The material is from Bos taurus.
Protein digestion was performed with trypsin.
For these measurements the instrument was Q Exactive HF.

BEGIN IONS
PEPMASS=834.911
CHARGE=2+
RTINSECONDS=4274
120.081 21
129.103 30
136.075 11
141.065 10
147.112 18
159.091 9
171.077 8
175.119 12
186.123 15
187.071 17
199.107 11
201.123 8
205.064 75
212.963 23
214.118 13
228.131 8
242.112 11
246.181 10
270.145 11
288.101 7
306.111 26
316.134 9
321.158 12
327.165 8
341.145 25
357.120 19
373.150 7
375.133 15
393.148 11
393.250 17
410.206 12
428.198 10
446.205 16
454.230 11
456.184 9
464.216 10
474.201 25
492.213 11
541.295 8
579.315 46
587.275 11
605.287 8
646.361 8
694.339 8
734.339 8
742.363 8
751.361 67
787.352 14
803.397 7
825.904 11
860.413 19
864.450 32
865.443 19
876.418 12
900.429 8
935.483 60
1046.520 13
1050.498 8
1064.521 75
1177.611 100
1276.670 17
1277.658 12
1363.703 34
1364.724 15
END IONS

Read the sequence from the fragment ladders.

The uncharged mass of the precursor at m/z 834.911 (2+) is 1667.807 Da.

Reading the y ions from the C-terminus, with water plus a proton (19.018) as the start:
y1 147.112: +128.094 = K
y2 246.181: +99.069 = V
y3 393.250: +147.069 = F
y? 579.315: +186.065 = a mass that would fit W, or A + D, or E + G
y? 694.339: +115.024 = D
y? 751.361: +57.022 = G
y? 864.450: +113.089 = L/I
y? 935.483: +71.033 = A
y? 1064.521: +129.038 = E
y? 1177.611: +113.090 = L/I
y? 1276.670: +99.059 = V
y? 1363.703: +87.033 = S
Subtracting the last y ion from MH+: 305.11 = an unresolved gap

From a start of one proton (1.007), the b ions read from the N-terminal end:
b2 205.064: +204.057 = a mass that would fit G + M(+15.99)
b3 306.111: +101.047 = T
b4 393.148: +87.037 = S
b5 492.213: +99.065 = V
b7 734.339: +242.126 = a mass that would fit E + L/I, or K + N

Result: [gap 204.057]TSVLEALGD[gap 186.065]FVK, incomplete where a mass is shown. L is written for L/I.

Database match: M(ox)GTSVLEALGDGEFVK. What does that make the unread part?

The gap of 204.057 is M(ox)G, calculated 204.057.
The gap of 186.065 is GE, calculated 186.064.
Peptide mass: 1667.808 Da (calculated).

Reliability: 99%
Annotation: {"120.081": "imm. F", "129.103": "y1-H2O", "141.065": "b2-CH4SO", "147.112": "y1", "187.071": "int GE", "205.064": "b2", "242.112": "b3-CH4SO", "246.181": "y2", "288.101": "b3-H2O", "306.111": "b3", "375.133": "b4-H2O", "393.148": "b4", "393.250": "y3", "464.216": "a5", "474.201": "b5-H2O", "492.213": "b5", "541.295": "b6-CH4SO", "579.315": "y5", "694.339": "y6", "734.339": "b7", "751.361": "y7", "825.904": "precursor-H2O++", "864.450": "y8", "935.483": "y9", "1046.520": "y10-H2O", "1064.521": "y10", "1177.611": "y11", "1276.670": "y12", "1363.703": "y13"}